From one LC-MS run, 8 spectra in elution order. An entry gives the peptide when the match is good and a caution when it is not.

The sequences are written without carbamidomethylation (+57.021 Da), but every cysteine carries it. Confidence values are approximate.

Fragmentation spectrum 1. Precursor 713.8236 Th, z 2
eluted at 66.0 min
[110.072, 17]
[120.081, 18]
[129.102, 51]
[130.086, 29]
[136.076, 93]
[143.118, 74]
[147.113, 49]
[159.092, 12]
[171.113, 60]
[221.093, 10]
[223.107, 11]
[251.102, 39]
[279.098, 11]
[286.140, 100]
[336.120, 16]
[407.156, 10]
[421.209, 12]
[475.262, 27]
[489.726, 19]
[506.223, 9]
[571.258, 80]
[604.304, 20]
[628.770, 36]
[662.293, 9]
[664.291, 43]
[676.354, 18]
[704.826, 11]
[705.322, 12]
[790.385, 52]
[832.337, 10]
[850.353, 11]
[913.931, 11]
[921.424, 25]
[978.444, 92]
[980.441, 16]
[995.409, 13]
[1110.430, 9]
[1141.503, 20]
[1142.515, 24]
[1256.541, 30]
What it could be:
- VADYGMWERGDK | 99%
Error: -1.4 ppm | Protein match: Phosphorylase b kinase regulatory subunit alpha, liver isoform (PHKA2, P46019) | Protein's organism: Homo sapiens | Neutral mass: 1425.633 Da
What each peak is:
[110.072, 17] unknown
[120.081, 18] unknown
[129.102, 51] y1-H2O
[130.086, 29] y1-NH3
[136.076, 93] imm(Y)
[143.118, 74] a2
[147.113, 49] y1
[159.092, 12] imm(W)
[171.113, 60] b2
[221.093, 10] internal YG
[223.107, 11] unknown
[251.102, 39] internal DY-CO
[279.098, 11] internal DY
[286.140, 100] b3
[336.120, 16] internal DYG
[407.156, 10] internal ADYG
[421.209, 12] unknown
[475.262, 27] y4
[489.726, 19] y8 2+
[506.223, 9] b5
[571.258, 80] y9 2+
[604.304, 20] y5
[628.770, 36] y10 2+
[662.293, 9] unknown
[664.291, 43] y11 2+
[676.354, 18] unknown
[704.826, 11] p-H2O 2+
[705.322, 12] p-H2O 2+ 13C
[790.385, 52] y6
[832.337, 10] unknown
[850.353, 11] unknown
[913.931, 11] unknown
[921.424, 25] y7
[978.444, 92] y8
[980.441, 16] unknown
[995.409, 13] unknown
[1110.430, 9] unknown
[1141.503, 20] y9
[1142.515, 24] y9 13C
[1256.541, 30] y10

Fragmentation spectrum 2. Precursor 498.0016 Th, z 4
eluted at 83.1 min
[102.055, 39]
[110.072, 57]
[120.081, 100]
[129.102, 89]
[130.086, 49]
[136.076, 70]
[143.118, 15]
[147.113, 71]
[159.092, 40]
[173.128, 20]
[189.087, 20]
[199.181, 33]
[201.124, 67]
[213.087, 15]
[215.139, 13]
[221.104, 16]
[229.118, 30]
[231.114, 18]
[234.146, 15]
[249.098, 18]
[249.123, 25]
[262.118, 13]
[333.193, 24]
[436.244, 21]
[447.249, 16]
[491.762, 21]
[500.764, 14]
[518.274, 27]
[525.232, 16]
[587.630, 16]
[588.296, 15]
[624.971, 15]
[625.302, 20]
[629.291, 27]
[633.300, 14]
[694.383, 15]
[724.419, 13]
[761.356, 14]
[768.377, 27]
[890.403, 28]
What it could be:
- VEFNIRKPN[Deamidated]EGADGQWK | 45%
- VEFN[Deamidated]IRKPNEGADGQWK | 40%
The doubt is over which residue is modified.
Protein match: SERPINE1 mRNA-binding protein 1 (SERBP1, Q8NC51) | Protein's organism: Homo sapiens | Neutral mass: 1987.977 Da
What each peak is under the best match:
[102.055, 39] imm(E)
[110.072, 57] unknown
[120.081, 100] imm(F)
[129.102, 89] y1-H2O
[130.086, 49] y1-NH3
[136.076, 70] unknown
[143.118, 15] unknown
[147.113, 71] y1
[159.092, 40] imm(W)
[173.128, 20] unknown
[189.087, 20] unknown
[199.181, 33] unknown
[201.124, 67] a2
[213.087, 15] internal PN[Deamidated]
[215.139, 13] unknown
[221.104, 16] unknown
[229.118, 30] b2
[231.114, 18] unknown
[234.146, 15] unknown
[249.098, 18] unknown
[249.123, 25] unknown
[262.118, 13] internal FN
[333.193, 24] y2
[436.244, 21] unknown
[447.249, 16] unknown
[491.762, 21] unknown
[500.764, 14] unknown
[518.274, 27] y4
[525.232, 16] unknown
[587.630, 16] y15 3+
[588.296, 15] unknown
[624.971, 15] unknown
[625.302, 20] unknown
[629.291, 27] unknown
[633.300, 14] y5
[694.383, 15] unknown
[724.419, 13] unknown
[761.356, 14] y7
[768.377, 27] unknown
[890.403, 28] y8

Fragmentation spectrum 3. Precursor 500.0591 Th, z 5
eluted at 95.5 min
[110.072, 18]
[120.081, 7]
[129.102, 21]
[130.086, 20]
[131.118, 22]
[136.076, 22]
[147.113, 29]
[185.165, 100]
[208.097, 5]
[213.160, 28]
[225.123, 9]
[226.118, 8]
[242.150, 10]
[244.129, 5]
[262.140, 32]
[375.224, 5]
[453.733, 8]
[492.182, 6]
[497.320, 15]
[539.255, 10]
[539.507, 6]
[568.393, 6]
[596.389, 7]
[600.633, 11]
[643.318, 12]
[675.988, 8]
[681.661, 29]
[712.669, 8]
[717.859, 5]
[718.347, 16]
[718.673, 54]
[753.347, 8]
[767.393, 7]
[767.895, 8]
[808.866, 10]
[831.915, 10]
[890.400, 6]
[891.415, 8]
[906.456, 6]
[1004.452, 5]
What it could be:
- IVLQN[Deamidated]GAHEVFNHREVNYIDK | 90%
- IVLQ[Deamidated]NGAHEVFNHREVNYIDK | 10%
The doubt is over which residue is modified.
Error: +1.4 ppm | Protein match: Quinone oxidoreductase (CRYZ, Q08257) | Protein's organism: Homo sapiens | Neutral mass: 2495.259 Da
What each peak is under the best match:
[110.072, 18] imm(H)
[120.081, 7] imm(F)
[129.102, 21] y1-H2O
[130.086, 20] y1-NH3
[131.118, 22] unknown
[136.076, 22] imm(Y)
[147.113, 29] y1
[185.165, 100] a2
[208.097, 5] unknown
[213.160, 28] b2
[225.123, 9] unknown
[226.118, 8] unknown
[242.150, 10] internal LQ
[244.129, 5] y2-H2O
[262.140, 32] y2
[375.224, 5] y3
[453.733, 8] unknown
[492.182, 6] unknown
[497.320, 15] unknown
[539.255, 10] unknown
[539.507, 6] unknown
[568.393, 6] unknown
[596.389, 7] unknown
[600.633, 11] y14 3+
[643.318, 12] y16 3+
[675.988, 8] unknown
[681.661, 29] y17 3+
[712.669, 8] unknown
[717.859, 5] y11 2+
[718.347, 16] unknown
[718.673, 54] unknown
[753.347, 8] unknown
[767.393, 7] y12 2+
[767.895, 8] y12 2+ 13C
[808.866, 10] unknown
[831.915, 10] y13 2+
[890.400, 6] unknown
[891.415, 8] unknown
[906.456, 6] unknown
[1004.452, 5] unknown

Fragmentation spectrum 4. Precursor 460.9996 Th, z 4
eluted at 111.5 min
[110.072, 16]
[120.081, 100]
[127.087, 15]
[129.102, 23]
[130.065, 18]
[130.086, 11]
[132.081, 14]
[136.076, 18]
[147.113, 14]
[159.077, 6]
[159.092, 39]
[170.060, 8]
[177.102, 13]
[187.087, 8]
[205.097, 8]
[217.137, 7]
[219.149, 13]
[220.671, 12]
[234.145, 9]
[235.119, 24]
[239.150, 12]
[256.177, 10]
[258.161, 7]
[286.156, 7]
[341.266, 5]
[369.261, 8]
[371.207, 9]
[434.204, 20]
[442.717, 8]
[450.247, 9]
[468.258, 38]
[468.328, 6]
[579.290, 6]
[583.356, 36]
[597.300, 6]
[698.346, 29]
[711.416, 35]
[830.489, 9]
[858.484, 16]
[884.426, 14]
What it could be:
- VRLVDAGFVWTEPHSK | 99%
Error: +3.3 ppm | Protein match: 60S ribosomal export protein NMD3 (NMD3, Q96D46) | Protein's organism: Homo sapiens | Neutral mass: 1839.969 Da
What each peak is:
[110.072, 16] imm(H)
[120.081, 100] b2-NH3 2+
[127.087, 15] unknown
[129.102, 23] y1-H2O
[130.065, 18] unknown
[130.086, 11] y1-NH3
[132.081, 14] unknown
[136.076, 18] unknown
[147.113, 14] y1
[159.077, 6] unknown
[159.092, 39] imm(W)
[170.060, 8] unknown
[177.102, 13] y3-H2O 2+
[187.087, 8] unknown
[205.097, 8] internal GF
[217.137, 7] unknown
[219.149, 13] unknown
[220.671, 12] unknown
[234.145, 9] y2
[235.119, 24] internal PH
[239.150, 12] b2-NH3
[256.177, 10] b2
[258.161, 7] internal VW-CO
[286.156, 7] internal VW
[341.266, 5] a3
[369.261, 8] b3
[371.207, 9] y3
[434.204, 20] y7-NH3 2+
[442.717, 8] y7 2+
[450.247, 9] y4-H2O
[468.258, 38] y4
[468.328, 6] b4
[579.290, 6] y5-H2O
[583.356, 36] b5
[597.300, 6] y5
[698.346, 29] y6
[711.416, 35] b7
[830.489, 9] a8
[858.484, 16] b8
[884.426, 14] y7

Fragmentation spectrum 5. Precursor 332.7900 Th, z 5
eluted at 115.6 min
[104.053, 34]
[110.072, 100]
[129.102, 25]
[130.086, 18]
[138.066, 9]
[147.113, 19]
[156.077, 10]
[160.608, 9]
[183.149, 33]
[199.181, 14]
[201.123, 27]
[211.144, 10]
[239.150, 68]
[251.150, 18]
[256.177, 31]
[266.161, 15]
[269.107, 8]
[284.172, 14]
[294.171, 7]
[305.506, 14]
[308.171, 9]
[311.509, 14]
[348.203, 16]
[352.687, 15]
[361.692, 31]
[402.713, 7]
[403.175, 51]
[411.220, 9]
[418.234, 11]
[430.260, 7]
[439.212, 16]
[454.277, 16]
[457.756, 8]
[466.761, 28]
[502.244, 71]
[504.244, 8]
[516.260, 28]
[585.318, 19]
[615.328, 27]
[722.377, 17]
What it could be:
- VRMDLLPLHMGLHK | 99%
Error: +1.4 ppm | Protein match: Protein-glutamine gamma-glutamyltransferase 2 (TGM2, P21980) | Protein's organism: Homo sapiens | Neutral mass: 1658.914 Da
What each peak is:
[104.053, 34] imm(M)
[110.072, 100] imm(H)
[129.102, 25] y1-H2O
[130.086, 18] y1-NH3
[138.066, 9] unknown
[147.113, 19] y1
[156.077, 10] unknown
[160.608, 9] unknown
[183.149, 33] internal LP-CO
[199.181, 14] unknown
[201.123, 27] unknown
[211.144, 10] internal LP
[239.150, 68] b2-NH3
[251.150, 18] internal LH
[256.177, 31] b2
[266.161, 15] y2-H2O
[269.107, 8] internal HM
[284.172, 14] y2
[294.171, 7] unknown
[305.506, 14] unknown
[308.171, 9] b5 2+
[311.509, 14] y8 3+
[348.203, 16] internal PLH
[352.687, 15] unknown
[361.692, 31] y6 2+
[402.713, 7] unknown
[403.175, 51] internal RMD
[411.220, 9] unknown
[418.234, 11] y7 2+
[430.260, 7] unknown
[439.212, 16] internal LHMG
[454.277, 16] y4
[457.756, 8] unknown
[466.761, 28] y8 2+
[502.244, 71] b4
[504.244, 8] unknown
[516.260, 28] internal RMDL
[585.318, 19] y5
[615.328, 27] b5
[722.377, 17] y6

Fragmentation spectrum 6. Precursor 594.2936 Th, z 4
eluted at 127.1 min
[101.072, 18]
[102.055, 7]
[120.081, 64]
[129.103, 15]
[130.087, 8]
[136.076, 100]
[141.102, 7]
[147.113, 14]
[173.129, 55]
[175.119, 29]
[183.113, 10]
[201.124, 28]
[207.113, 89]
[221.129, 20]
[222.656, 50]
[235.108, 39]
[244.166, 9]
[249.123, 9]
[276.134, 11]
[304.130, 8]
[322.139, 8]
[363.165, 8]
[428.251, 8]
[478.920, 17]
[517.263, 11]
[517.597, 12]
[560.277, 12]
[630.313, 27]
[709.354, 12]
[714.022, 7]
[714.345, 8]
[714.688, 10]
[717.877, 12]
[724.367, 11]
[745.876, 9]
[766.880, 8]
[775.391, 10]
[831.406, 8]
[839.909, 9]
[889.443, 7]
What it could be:
- YASFQVEN[Deamidated]DQERFLSDLRR | 85%
- something unlisted | 15%
Error: +4.4 ppm | Protein match: Protein transport protein Sec24C (SEC24C, P53992) | Protein's organism: Homo sapiens | Neutral mass: 2373.145 Da
What each peak is:
[101.072, 18] imm(Q)
[102.055, 7] imm(E)
[120.081, 64] imm(F)
[129.103, 15] unknown
[130.087, 8] unknown
[136.076, 100] imm(Y)
[141.102, 7] unknown
[147.113, 14] unknown
[173.129, 55] internal LS-CO
[175.119, 29] y1
[183.113, 10] internal LS-H2O
[201.124, 28] internal LS
[207.113, 89] a2
[221.129, 20] unknown
[222.656, 50] y3 2+
[235.108, 39] b2
[244.166, 9] unknown
[249.123, 9] unknown
[276.134, 11] internal FQ
[304.130, 8] b3-H2O
[322.139, 8] b3
[363.165, 8] internal SFQ
[428.251, 8] unknown
[478.920, 17] y11 3+
[517.263, 11] y12 3+
[517.597, 12] y12 3+ 13C
[560.277, 12] y13 3+
[630.313, 27] unknown
[709.354, 12] unknown
[714.022, 7] y17 3+
[714.345, 8] unknown
[714.688, 10] unknown
[717.877, 12] y11 2+
[724.367, 11] unknown
[745.876, 9] unknown
[766.880, 8] y12-NH3 2+
[775.391, 10] y12 2+
[831.406, 8] y13-NH3 2+
[839.909, 9] y13 2+
[889.443, 7] y14 2+

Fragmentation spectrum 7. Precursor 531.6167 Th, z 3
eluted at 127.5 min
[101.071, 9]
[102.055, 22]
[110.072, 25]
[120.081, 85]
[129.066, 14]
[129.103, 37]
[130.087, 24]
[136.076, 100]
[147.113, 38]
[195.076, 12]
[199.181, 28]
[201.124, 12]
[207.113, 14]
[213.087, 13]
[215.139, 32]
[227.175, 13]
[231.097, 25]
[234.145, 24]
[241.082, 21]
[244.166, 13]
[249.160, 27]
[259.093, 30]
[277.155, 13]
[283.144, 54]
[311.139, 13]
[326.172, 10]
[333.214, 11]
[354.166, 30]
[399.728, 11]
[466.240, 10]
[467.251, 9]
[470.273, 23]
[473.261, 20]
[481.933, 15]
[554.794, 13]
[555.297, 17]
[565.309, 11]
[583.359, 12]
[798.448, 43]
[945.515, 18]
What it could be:
- EELLYFSQLHVSK | 99%
Error: +2.3 ppm | Protein match: TBC1 domain family member 8B (TBC1D8B, Q0IIM8) | Protein's organism: Homo sapiens | Neutral mass: 1591.828 Da
What each peak is:
[101.071, 9] imm(Q)
[102.055, 22] a1
[110.072, 25] imm(H)
[120.081, 85] imm(F)
[129.066, 14] unknown
[129.103, 37] y1-H2O
[130.087, 24] y1-NH3
[136.076, 100] imm(Y)
[147.113, 38] y1
[195.076, 12] unknown
[199.181, 28] internal LL-CO
[201.124, 12] unknown
[207.113, 14] unknown
[213.087, 13] unknown
[215.139, 32] unknown
[227.175, 13] internal LL
[231.097, 25] a2
[234.145, 24] y2
[241.082, 21] b2-H2O
[244.166, 13] unknown
[249.160, 27] internal LY-CO
[259.093, 30] b2
[277.155, 13] internal LY
[283.144, 54] internal YF-CO
[311.139, 13] internal YF
[326.172, 10] unknown
[333.214, 11] y3
[354.166, 30] b3-H2O
[399.728, 11] y7 2+
[466.240, 10] internal SQLH
[467.251, 9] b4-H2O
[470.273, 23] y4
[473.261, 20] y8 2+
[481.933, 15] unknown
[554.794, 13] y9 2+
[555.297, 17] y9 2+ 13C
[565.309, 11] unknown
[583.359, 12] y5
[798.448, 43] y7
[945.515, 18] y8

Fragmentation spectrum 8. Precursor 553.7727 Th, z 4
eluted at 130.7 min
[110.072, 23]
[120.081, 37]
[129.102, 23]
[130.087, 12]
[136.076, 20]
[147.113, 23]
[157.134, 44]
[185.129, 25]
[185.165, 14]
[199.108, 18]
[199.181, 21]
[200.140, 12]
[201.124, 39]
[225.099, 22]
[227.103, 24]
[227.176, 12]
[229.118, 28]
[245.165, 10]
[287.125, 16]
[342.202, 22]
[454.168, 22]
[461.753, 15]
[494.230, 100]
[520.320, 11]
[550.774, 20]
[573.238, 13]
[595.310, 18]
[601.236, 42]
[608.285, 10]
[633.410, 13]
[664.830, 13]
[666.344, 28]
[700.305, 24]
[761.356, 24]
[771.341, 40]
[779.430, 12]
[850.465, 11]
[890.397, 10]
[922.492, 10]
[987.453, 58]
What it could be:
- SHNDFVAILDLPEGEHQYK | 80%
- SHNN[Deamidated]FVAILDLPEGEHQYK | 5%
- SHN[Deamidated]NFVAILDLPEGEHQYK | 5%
Neutral mass: 2211.062 Da
What each peak is under the best match:
[110.072, 23] imm(H)
[120.081, 37] imm(F)
[129.102, 23] y1-H2O
[130.087, 12] y1-NH3
[136.076, 20] imm(Y)
[147.113, 23] y1
[157.134, 44] internal AI-CO
[185.129, 25] internal AI
[185.165, 14] unknown
[199.108, 18] internal PE-CO
[199.181, 21] internal IL-CO
[200.140, 12] unknown
[201.124, 39] internal LD-CO
[225.099, 22] b2
[227.103, 24] internal PE
[227.176, 12] internal IL
[229.118, 28] internal LD
[245.165, 10] unknown
[287.125, 16] unknown
[342.202, 22] internal ILD
[454.168, 22] b4
[461.753, 15] unknown
[494.230, 100] y8 2+
[520.320, 11] unknown
[550.774, 20] y9 2+
[573.238, 13] a5
[595.310, 18] unknown
[601.236, 42] b5
[608.285, 10] y10 2+
[633.410, 13] unknown
[664.830, 13] y11 2+
[666.344, 28] unknown
[700.305, 24] b6
[761.356, 24] y6
[771.341, 40] b7
[779.430, 12] unknown
[850.465, 11] unknown
[890.397, 10] y7
[922.492, 10] unknown
[987.453, 58] y8

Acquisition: In terms of species, the sample is from Homo sapiens. Recorded for this sample: method: Q Exactive, LC-MS/MS. Protease: trypsin. Peptides were fragmented with HCD.